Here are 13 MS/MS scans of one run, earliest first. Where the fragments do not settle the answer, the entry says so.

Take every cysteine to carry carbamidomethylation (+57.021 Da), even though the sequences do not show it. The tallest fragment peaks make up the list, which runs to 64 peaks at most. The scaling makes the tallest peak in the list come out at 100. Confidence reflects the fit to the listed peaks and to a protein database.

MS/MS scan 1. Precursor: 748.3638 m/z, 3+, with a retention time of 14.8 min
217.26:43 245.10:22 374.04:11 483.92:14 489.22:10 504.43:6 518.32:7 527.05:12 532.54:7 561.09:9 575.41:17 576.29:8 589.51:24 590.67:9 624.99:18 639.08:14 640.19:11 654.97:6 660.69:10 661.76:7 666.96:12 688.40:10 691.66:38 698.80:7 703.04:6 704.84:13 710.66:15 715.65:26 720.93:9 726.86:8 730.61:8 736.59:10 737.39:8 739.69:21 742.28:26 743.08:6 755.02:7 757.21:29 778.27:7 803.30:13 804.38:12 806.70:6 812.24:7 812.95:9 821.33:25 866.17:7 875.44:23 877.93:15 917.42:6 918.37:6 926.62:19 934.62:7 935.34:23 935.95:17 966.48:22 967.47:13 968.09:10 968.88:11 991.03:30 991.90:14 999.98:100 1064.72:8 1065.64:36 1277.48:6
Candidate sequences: {"GIHGEHSESEGGVYDISN(deam)KAR": "moderate", "GIHGEHSESEGGVYDISNKAR via the M+1 peak": "very weak"}
Fragment ions, assuming the first: 489.22 y4+, 245.10 y4++, 698.80 y13++, 806.70 y15++ +SE, 875.44 y16++ +H, 968.88 y18++ +GE, 691.66 y19+++ +H, 934.62 b9+, 561.09 b11++ +EG, 589.51 b12++ +G, 639.08 b13++ +V, 778.27 b15++ +YD, 877.93 b17++ +IS, 935.34 b18++ +N(deam), 666.96 b19+++ +K, 926.62 b18-H2O++

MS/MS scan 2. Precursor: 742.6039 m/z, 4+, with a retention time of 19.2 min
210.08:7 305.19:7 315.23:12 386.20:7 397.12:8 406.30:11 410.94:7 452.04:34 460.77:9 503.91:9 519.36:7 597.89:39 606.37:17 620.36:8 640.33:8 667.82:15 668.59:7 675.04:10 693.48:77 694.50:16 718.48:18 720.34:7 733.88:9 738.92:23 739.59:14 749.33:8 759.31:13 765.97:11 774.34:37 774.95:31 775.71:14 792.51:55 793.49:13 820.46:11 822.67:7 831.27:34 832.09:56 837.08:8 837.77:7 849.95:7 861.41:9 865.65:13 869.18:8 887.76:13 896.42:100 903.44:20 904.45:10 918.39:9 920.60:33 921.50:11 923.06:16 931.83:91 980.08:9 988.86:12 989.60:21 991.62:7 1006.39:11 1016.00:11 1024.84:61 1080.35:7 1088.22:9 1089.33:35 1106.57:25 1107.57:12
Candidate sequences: {"KQAEYEAADARDQAN(deam)EANAQVSSLTSAK": "moderate", "KQAEYEAADARDQ(deam)ANEANAQVSSLTSAK": "very weak", "KQAEYEAADARDQANEAN(deam)AQVSSLTSAK": "very weak"}
Fragment ions, assuming the first: 305.19 y3+ +SAK, 406.30 y4+ +T, 519.36 y5+ +L, 606.37 y6+ +S, 693.48 y7+ +S, 792.51 y8+ +V, 920.60 y9+ +Q, 460.77 y9++, 991.62 y10+ +A, 837.77 y24+++, 620.36 b5+, 749.33 b6+ +E, 820.46 b7+ +A, 410.94 b7++, 1006.39 b9+ +AD, 503.91 b9++, 675.04 b12++ +ARD, 738.92 b13++ +Q, 774.34 b14++ +A, 832.09 b15++ +N(deam), 896.42 b16++ +E, 931.83 b17++ +A, 988.86 b18++ +N, 1024.84 b19++ +A, 759.31 b21+++ +QV, 903.44 y9-NH3+, 923.06 b17-H2O++, 980.08 b18-H2O++, 694.50 y7+ isotope, 793.49 y8+ isotope, 904.45 y9-NH3+ isotope, 921.50 y9+ isotope

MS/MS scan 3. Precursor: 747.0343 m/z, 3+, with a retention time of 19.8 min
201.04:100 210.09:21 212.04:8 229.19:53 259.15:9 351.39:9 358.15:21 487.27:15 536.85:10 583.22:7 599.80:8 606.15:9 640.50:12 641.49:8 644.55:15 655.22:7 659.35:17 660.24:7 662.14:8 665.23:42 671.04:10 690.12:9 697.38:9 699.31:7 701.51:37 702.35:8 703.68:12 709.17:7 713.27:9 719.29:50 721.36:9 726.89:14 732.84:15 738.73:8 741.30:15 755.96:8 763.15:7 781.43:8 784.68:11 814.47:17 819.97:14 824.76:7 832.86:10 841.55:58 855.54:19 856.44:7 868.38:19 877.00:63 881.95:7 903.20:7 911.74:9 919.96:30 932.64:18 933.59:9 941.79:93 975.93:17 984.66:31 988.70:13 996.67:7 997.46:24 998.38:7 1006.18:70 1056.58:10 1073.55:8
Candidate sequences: {"DLEEANMNHENQLGGLRK(carb)K": "moderate"}
Fragment ions: 644.55 y5+, 701.51 y6+ +G, 351.39 y6++, 814.47 y7+ +L, 1056.58 y9+ +NQ, 662.14 y11++ +HE, 719.29 y12++ +N, 784.68 y13++ +M, 841.55 y14++ +N, 877.00 y15++ +A, 941.79 y16++ +E, 1006.18 y17++ +E, 229.19 b2+ +DL, 358.15 b3+ +E, 487.27 b4+ +E, 713.27 b12++, 932.64 y16-H2O++, 655.22 b6-NH3+, 583.22 b10-H2O++, 640.50 b11-H2O++, 201.04 a2+, 741.30 parent-H2O+++, 702.35 y6+ isotope

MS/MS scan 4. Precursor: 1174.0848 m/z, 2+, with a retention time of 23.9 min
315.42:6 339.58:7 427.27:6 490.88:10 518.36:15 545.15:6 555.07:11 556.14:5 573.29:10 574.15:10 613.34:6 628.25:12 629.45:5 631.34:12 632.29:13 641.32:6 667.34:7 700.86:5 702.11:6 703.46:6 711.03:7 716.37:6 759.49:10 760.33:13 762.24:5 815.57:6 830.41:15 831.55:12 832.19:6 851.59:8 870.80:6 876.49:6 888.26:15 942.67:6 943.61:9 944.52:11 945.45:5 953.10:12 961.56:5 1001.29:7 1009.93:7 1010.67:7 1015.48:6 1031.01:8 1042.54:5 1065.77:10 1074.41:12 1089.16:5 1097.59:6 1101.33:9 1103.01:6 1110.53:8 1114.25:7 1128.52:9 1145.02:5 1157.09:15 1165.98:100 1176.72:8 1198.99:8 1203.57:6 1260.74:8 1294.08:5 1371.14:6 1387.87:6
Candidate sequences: {"SLQDEMQQQDEAIAKLNKEK via the M+1 peak": "strong", "SLQDEMQQQDEAIAKLN(deam)KEK": "very weak"}
Molecular formula: C97H164N28O37S
Calculated monoisotopic mass: 2345.1533 Da
Fragment ions, assuming the first: 518.36 y4+, 631.34 y5+ +L, 759.49 y6+ +K, 830.41 y7+ +A, 943.61 y8+ +I, 573.29 b5+, 1203.57 b10+, 613.34 y5-H2O+, 427.27 b4-NH3+

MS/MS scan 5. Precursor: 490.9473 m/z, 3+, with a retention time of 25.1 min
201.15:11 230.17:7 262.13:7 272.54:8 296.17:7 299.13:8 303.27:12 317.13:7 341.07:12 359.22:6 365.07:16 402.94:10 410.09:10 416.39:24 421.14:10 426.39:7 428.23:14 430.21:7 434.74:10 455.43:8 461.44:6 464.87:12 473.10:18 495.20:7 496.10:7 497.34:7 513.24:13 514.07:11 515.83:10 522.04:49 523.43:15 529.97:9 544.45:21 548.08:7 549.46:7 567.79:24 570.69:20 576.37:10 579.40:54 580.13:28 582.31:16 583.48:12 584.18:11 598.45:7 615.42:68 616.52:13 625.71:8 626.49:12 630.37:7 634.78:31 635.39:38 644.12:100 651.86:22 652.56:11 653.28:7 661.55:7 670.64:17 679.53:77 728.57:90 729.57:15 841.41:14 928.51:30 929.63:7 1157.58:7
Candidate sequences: {"LAENN(deam)SIIAKLQR": "moderate", "LAEN(deam)NSIIAKLQR": "very weak"}
Fragment ions, assuming the first: 303.27 y2+ +QR, 416.39 y3+ +L, 544.45 y4+ +K, 615.42 y5+ +A, 728.57 y6+ +I, 365.07 y6++, 841.41 y7+ +I, 421.14 y7++, 928.51 y8+ +S, 522.04 y9++ +N(deam), 1157.58 y10+ +N, 579.40 y10++, 644.12 y11++ +E, 679.53 y12++ +A, 428.23 b4+, 630.37 b6+ +N(deam)S, 598.45 y5-NH3+, 296.17 b3-H2O+, 455.43 b9-H2O++, 616.52 y5+ isotope, 729.57 y6+ isotope, 929.63 y8+ isotope

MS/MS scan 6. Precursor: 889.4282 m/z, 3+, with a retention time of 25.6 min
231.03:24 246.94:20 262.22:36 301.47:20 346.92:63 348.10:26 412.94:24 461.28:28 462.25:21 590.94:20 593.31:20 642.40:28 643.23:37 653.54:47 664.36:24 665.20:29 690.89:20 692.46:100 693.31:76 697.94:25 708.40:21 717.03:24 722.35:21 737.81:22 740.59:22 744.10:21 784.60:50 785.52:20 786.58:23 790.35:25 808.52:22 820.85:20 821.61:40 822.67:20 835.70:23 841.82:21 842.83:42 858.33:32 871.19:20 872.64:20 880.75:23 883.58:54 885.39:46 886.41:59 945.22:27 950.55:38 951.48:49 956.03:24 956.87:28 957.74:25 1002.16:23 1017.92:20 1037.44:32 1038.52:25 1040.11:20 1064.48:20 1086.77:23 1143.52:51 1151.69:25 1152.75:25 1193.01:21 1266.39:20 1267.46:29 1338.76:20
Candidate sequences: {"LGNRVLMTAQNEADNSEEPSFVSR via the M+2 peak": "strong"}
Molecular formula: C110H178N34O41S
Calculated monoisotopic mass: 2663.2609 Da
Fragment ions: 262.22 y2+ +SR, 692.46 y6+, 346.92 y6++, 821.61 y7+ +E, 950.55 y8+ +E, 1037.44 y9+ +S, 1151.69 y10+ +N, 653.54 b6+, 784.60 b7+ +M, 664.36 b12++, 858.33 b16++, 785.52 b7+ isotope, 822.67 y7+ isotope, 1038.52 y9+ isotope

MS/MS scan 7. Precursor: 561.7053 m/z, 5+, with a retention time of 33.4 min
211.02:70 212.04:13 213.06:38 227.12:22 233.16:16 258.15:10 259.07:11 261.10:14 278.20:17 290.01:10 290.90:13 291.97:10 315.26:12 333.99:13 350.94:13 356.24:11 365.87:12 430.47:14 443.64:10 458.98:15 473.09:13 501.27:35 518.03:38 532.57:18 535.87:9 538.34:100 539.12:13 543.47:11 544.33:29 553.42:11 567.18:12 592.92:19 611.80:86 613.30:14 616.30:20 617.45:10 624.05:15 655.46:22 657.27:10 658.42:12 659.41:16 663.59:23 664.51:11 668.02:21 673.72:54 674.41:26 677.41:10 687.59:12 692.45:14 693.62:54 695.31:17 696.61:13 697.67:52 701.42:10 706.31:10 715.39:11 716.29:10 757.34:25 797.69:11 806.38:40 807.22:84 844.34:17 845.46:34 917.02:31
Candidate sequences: {"IIEPYVAWGYPNNKTIHDLLYKR via the M+1 peak": "very strong"}
Molecular formula: C133H199N33O34
Calculated monoisotopic mass: 2802.4857 Da
Fragment ions: 692.45 y5+, 807.22 y6+ +D, 806.38 y13++, 538.34 y13+++, 673.72 y16+++ +WGY, 227.12 b2+ +II, 356.24 b3+ +E, 616.30 b5+ +PY, 715.39 b6+ +V, 674.41 y5-H2O+, 693.62 b12-H2O++, 617.45 b5+ isotope

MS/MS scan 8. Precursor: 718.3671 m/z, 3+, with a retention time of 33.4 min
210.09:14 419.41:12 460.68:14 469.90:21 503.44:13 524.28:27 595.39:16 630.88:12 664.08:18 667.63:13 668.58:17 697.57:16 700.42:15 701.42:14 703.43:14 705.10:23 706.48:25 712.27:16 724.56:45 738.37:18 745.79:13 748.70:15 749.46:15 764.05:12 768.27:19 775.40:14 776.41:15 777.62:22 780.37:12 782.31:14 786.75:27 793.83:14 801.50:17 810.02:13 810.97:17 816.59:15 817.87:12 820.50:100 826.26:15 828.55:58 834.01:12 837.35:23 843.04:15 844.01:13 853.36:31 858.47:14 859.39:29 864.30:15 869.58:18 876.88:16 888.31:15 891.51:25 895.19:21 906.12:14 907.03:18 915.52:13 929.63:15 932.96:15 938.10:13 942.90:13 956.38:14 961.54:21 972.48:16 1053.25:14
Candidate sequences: {"HTDAVAELTDQLDQLNK(carb)AK": "strong"}
Molecular formula: C90H149N27O34
Calculated monoisotopic mass: 2152.0760 Da
Error: +1.6 ppm
Fragment ions: 859.39 y7+, 972.48 y8+ +L, 780.37 y13++, 524.28 b5+, 837.35 b8+ +AEL, 419.41 b8++, 469.90 b9++ +T

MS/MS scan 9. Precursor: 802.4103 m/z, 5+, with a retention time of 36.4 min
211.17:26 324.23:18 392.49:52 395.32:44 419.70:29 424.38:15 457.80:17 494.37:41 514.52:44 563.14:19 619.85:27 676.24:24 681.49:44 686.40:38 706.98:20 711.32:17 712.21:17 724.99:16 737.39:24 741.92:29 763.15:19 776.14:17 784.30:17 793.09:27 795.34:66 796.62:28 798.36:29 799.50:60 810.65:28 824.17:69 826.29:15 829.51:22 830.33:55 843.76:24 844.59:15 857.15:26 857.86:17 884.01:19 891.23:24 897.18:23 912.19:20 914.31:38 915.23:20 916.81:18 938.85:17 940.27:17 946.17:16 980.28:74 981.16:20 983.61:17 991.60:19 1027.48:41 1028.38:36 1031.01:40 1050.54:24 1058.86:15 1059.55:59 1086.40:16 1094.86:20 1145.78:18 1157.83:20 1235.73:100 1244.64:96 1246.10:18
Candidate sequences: {"SMQPKNPMLPLIAVPTTAGTGSETTAAAIMDLPEHKCK via the M+1 peak": "very strong"}
Molecular formula: C172H288N46O55S4
Calculated monoisotopic mass: 4006.0036 Da
Fragment ions: 798.36 y6+, 706.98 y12++, 793.09 y14++ +TA, 980.28 y18++, 1058.86 y20++ +GT, 1094.86 y21++ +A, 686.40 b6+, 392.49 b7++ +P, 914.31 b8+ +M, 457.80 b8++, 1027.48 b9+ +L, 514.52 b9++, 711.32 b13++, 946.17 b18++, 915.23 b8+ isotope

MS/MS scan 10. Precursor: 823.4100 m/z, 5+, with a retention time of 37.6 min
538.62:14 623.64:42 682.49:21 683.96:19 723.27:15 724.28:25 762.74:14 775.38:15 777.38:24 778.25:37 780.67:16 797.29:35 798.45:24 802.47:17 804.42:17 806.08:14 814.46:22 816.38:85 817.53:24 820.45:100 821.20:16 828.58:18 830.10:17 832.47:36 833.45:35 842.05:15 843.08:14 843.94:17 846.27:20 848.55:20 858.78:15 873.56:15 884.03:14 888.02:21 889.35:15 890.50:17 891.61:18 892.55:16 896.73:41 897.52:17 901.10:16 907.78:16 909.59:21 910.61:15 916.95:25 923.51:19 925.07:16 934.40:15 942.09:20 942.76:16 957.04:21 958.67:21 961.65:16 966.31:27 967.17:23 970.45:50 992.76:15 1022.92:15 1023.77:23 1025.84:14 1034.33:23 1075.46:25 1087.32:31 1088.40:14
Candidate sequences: {"SGNADVYKHEIPGGQYTNLQFQ(deam)AFSLGLGPQFDEVKR via the M+1 peak": "weak", "SGNADVYKHEIPGGQYTN(deam)LQFQAFSLGLGPQFDEVKR via the M+1 peak": "very weak", "SGNADVYKHEIPGGQYTNLQ(deam)FQAFSLGLGPQFDEVKR via the M+1 peak": "very weak", "SGNADVYKHEIPGGQYTNLQFQAFSLGLGPQ(deam)FDEVKR via the M+1 peak": "very weak"}
Fragment ions, assuming the first: 1075.46 y9+, 623.64 y11++ +GL, 832.47 y15++, 970.45 y17++ +FQ(deam), 896.73 y23+++, 1087.32 b20++

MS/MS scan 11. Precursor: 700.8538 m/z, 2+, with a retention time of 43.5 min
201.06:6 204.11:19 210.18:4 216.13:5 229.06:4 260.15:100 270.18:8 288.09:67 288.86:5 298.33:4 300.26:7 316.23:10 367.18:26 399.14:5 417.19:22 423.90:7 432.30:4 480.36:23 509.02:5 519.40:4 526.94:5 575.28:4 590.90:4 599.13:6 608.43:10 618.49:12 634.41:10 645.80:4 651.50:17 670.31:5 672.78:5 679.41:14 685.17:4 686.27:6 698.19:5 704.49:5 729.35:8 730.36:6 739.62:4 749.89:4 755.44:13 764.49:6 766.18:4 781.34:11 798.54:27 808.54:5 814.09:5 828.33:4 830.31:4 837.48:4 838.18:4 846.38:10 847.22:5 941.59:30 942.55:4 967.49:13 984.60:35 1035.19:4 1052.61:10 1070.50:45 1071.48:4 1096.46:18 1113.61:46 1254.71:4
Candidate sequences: {"TWEWFK(carb)LYGK": "strong"}
Molecular formula: C70H93N15O16
Calculated monoisotopic mass: 1399.6925 Da
Error: +0.4 ppm
Fragment ions: 204.11 y2+ +GK, 367.18 y3+ +Y, 480.36 y4+ +L, 651.50 y5+ +K(carb), 798.54 y6+ +F, 984.60 y7+ +W, 1113.61 y8+ +E, 288.09 b2+ +TW, 417.19 b3+ +E, 1254.71 b9+, 634.41 y5-NH3+, 967.49 y7-NH3+, 270.18 b2-H2O+, 399.14 b3-H2O+, 260.15 a2+, 575.28 a4+

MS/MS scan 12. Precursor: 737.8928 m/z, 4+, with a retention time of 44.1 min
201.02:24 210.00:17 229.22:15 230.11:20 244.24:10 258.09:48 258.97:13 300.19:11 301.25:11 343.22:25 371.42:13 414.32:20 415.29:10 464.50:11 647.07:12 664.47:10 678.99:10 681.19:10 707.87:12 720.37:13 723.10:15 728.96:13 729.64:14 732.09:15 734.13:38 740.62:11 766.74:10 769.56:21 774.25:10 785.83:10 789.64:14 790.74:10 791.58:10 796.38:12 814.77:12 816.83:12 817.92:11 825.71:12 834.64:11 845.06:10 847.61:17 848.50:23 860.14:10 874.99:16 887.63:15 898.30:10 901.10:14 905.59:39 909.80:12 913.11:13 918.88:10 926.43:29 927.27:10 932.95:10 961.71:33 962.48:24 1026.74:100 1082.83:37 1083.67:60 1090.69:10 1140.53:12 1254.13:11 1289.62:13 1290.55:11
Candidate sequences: {"AADLADNLIEIDLYKAEYPSWIKAPK via the M+1 peak": "strong"}
Molecular formula: C137H211N31O41
Calculated monoisotopic mass: 2946.5379 Da
Fragment ions: 244.24 y2+ +PK, 926.43 y8+, 1289.62 y11+ +AEY, 847.61 y14++ +LYK, 961.71 y16++ +ID, 1082.83 y18++ +IE, 1254.13 y21++ +DNL, 258.09 b3+ +AAD, 230.11 a3+, 927.27 y8+ isotope, 1290.55 y11+ isotope

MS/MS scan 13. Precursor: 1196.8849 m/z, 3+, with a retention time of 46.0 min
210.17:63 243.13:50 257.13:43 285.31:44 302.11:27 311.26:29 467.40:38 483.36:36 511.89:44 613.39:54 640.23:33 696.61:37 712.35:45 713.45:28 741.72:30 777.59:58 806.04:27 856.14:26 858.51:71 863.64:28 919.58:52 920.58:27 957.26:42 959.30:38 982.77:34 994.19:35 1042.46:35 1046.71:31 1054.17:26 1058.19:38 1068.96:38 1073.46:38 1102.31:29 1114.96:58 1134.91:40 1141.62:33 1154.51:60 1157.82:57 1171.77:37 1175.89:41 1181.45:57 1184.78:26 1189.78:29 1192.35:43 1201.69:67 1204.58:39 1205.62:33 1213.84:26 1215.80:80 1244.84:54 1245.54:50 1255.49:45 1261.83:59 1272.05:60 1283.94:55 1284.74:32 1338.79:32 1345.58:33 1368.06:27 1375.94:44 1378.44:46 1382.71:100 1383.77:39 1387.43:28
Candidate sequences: {"GNIAGAEVLCDGYCATVSAVVGSDYVTAFHCAPR via the M+1 peak": "strong"}
Molecular formula: C153H235N43O51S3
Calculated monoisotopic mass: 3586.6279 Da
Fragment ions: 640.23 y5+, 858.51 y7+ +AF, 959.30 y8+ +T, 1134.91 y21++, 1244.84 y23++ +GY, 1102.31 y31+++, 285.31 b3+ +GNI, 613.39 b7+, 712.35 b8+ +V, 257.13 a3+

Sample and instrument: The sample material stems from Caenorhabditis elegans. Enzyme used for proteolysis: trypsin. The fragmentation method was HCD, and the measurements were made on Orbitrap Fusion Lumos. MS2 resolution: low (0.5 m/z tolerance).